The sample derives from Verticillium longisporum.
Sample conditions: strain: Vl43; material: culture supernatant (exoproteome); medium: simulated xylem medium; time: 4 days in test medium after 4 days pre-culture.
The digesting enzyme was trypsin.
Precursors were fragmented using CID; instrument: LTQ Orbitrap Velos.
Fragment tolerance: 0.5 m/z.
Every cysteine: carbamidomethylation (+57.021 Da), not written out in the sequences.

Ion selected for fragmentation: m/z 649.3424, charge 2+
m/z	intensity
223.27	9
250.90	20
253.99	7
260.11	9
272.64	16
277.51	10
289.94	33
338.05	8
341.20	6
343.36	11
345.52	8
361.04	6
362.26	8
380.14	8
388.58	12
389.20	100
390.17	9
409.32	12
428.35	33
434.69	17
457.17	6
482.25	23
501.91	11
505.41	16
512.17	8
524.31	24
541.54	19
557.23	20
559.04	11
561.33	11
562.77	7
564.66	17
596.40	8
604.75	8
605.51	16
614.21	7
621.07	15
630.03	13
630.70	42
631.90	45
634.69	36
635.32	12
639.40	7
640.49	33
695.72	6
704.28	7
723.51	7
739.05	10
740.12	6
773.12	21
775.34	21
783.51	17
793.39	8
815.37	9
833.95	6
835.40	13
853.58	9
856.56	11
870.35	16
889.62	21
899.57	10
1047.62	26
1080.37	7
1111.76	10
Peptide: SYSANAYLPIAK
Certainty: very strong, 99%
Modified residues: none
Formula: C60H92N14O18
Calculated mass: 1296.6714 Da
Share of listed intensity explained: 27%
Measured neutral mass: 1296.670 Da
Residues the ladder does not order: S1-Y2, P9-I10, A11-K12
Fragment assignments: 223.27 -> a2, 250.90 -> b2, 338.05 -> b3, 388.58 -> y7(2+), 409.32 -> b4, 428.35 -> y4, 524.31 -> y10(2+) or y5-NH3, 541.54 -> y5, 640.49 -> prec-H2O(2+), 704.28 -> y6, 775.34 -> y7, 870.35 -> b8, 889.62 -> y8, 1047.62 -> y10, 1080.37 -> b10